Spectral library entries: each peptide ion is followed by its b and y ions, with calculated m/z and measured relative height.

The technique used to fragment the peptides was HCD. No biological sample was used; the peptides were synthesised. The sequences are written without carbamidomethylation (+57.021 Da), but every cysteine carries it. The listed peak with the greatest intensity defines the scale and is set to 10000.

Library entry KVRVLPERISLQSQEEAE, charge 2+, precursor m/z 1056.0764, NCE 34
  1515.729;1200 (y13+)
  1289.633;1899 (y11+)
  992.029;6299 (y17++)
  982.550;3000 (b17++)
  947.031;10000 (b16++)
  942.495;1500 (y16++)
  882.510;5898 (b15++)
  822.520;3799 (b7+)
  817.989;1400 (b14++)
  753.959;1200 (b13++)
  710.443;1300 (b12++)
  596.424;3401 (b5+)
  483.340;1400 (b4+)
  384.272;3999 (b3+)
  219.098;1400 (y2+)
  148.060;1200 (y1+)

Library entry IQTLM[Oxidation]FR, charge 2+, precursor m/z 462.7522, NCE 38
  811.413;2800 (y6+)
  683.354;10000 (y5+)
  582.307;3201 (y4+)
  469.223;4399 (y3+)
  343.198;800 (b3+)
  322.187;5601 (y2+)
  291.657;400 (y4++)
  242.150;4399 (b2+)
  175.119;5601 (y1+)

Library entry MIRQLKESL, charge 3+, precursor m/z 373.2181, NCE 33
  873.515;1400 (y7+)
  770.471;1500 (b6+)
  642.376;3999 (b5+)
  589.356;400 (y5+)
  529.292;2800 (b4+)
  493.803;4600 (y8++)
  476.271;2800 (y4+)
  450.260;1600 (b7++)
  437.261;5000 (y7++)
  401.233;2200 (b3+)
  348.177;300 (y3+)
  245.132;600 (b2+)
  219.134;5898 (y2+)
  201.120;2200 (b3++)
  132.102;10000 (y1+)

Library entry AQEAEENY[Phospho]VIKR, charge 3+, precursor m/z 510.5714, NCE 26
  1130.524;200 (y8+)
  1001.482;200 (y7+)
  872.439;600 (y6+)
  758.396;300 (y5+)
  665.806;10000 (y10++)
  601.284;5400 (y9++)
  565.766;1600 (y8++)
  515.366;400 (y4+)
  501.244;1000 (y7++)
  436.723;500 (y6++)
  416.298;400 (y3+)
  329.146;600 (b3+)
  303.214;400 (y2+)
  200.103;3501 (b2+)
  175.119;500 (y1+)

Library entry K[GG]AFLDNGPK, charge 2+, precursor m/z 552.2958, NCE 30
  861.446;4199 (y8+)
  860.426;300 (b7+)
  803.405;200 (b6+)
  790.409;10000 (y7+)
  689.362;500 (b5+)
  643.341;2700 (y6+)
  574.335;400 (b4+)
  530.257;1600 (y5+)
  461.251;1300 (b3+)
  415.230;1899 (y4+)
  314.182;2000 (b2+)
  301.187;700 (y3+)
  244.166;500 (y2+)
  147.113;300 (y1+)

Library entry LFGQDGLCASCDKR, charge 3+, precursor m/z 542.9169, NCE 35
  1181.504;4099 (y10+)
  1066.477;3501 (y9+)
  1009.455;1899 (y8+)
  896.371;10000 (y7+)
  757.330;3201 (y13++)
  736.341;6201 (y6+)
  683.796;7700 (y12++)
  665.304;4700 (y5+)
  591.255;3601 (y10++)
  578.271;1700 (y4+)
  533.742;3999 (y9++)
  448.689;1600 (y7++)
  418.241;400 (y3+)
  333.155;500 (y5++)
  303.214;7598 (y2+)
  261.160;1801 (b2+)
  175.119;3601 (y1+)
  152.111;400 (y2++)

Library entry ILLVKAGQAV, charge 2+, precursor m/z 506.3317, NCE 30
  898.572;1899 (y9+)
  894.577;200 (b9+)
  823.540;400 (b8+)
  785.488;10000 (y8+)
  672.404;3799 (y7+)
  573.336;3101 (y6+)
  445.241;400 (y5+)
  393.248;300 (y8++)
  340.259;1100 (b3+)
  227.175;7402 (b2+)
  189.123;800 (y2+)
  118.086;1100 (y1+)

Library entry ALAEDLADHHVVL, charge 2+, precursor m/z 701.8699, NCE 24
  1218.611;1000 (y11+)
  1172.569;800 (b11+)
  1147.574;600 (y10+)
  1073.501;1100 (b10+)
  1018.532;1000 (y9+)
  936.442;200 (b9+)
  903.505;700 (y8+)
  799.383;300 (b8+)
  790.421;1000 (y7+)
  719.383;500 (y6+)
  684.356;900 (b7+)
  666.351;800 (y12++)
  636.323;10000 (b12++)
  613.319;600 (b6+)
  609.809;2800 (y11++)
  604.357;600 (y5+)
  586.788;7402 (b11++)
  574.291;700 (y10++)
  537.254;3000 (b10++)
  509.769;200 (y9++)
  500.235;700 (b5+)
  467.298;300 (y4+)
  385.208;500 (b4+)
  256.166;1400 (b3+)
  231.170;1300 (y2+)
  185.128;1899 (b2+)
  132.102;300 (y1+)